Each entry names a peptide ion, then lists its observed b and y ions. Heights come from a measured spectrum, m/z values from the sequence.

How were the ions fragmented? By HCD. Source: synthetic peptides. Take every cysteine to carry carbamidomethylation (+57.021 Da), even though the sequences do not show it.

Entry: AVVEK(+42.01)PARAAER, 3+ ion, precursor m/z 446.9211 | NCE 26
[171.113, 110] = b2
[175.119, 20] = y1
[270.181, 10] = b3
[385.717, 60] = y7²⁺
[399.224, 10] = b4
[470.770, 170] = y8²⁺
[535.291, 370] = y9²⁺
[584.825, 999] = y10²⁺
[634.359, 30] = y11²⁺

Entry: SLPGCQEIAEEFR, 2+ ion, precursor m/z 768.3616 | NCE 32
[175.119, 50] = y1
[201.123, 30] = b2
[322.187, 140] = y2
[451.230, 70] = y3
[580.273, 70] = y4
[591.266, 40] = y9²⁺
[651.310, 260] = y5
[668.304, 999] = y11²⁺
[764.394, 170] = y6
[893.436, 160] = y7
[1021.495, 120] = y8
[1181.526, 60] = y9
[1238.547, 170] = y10
[1335.600, 130] = y11

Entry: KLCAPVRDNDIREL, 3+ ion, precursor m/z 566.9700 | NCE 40
[132.102, 43] = y1
[242.186, 65] = b2
[261.145, 11] = y2
[402.217, 22] = b3
[417.246, 391] = y3
[473.254, 33] = b4
[515.767, 11] = y8²⁺
[530.330, 999] = y4
[565.302, 11] = y9²⁺
[570.307, 11] = b5
[585.290, 54] = b10²⁺
[613.828, 130] = y10²⁺
[641.832, 11] = b11²⁺
[645.357, 22] = y5
[649.347, 119] = y11²⁺
[729.362, 532] = y12²⁺
[759.400, 65] = y6
[785.904, 293] = y13²⁺
[874.427, 43] = y7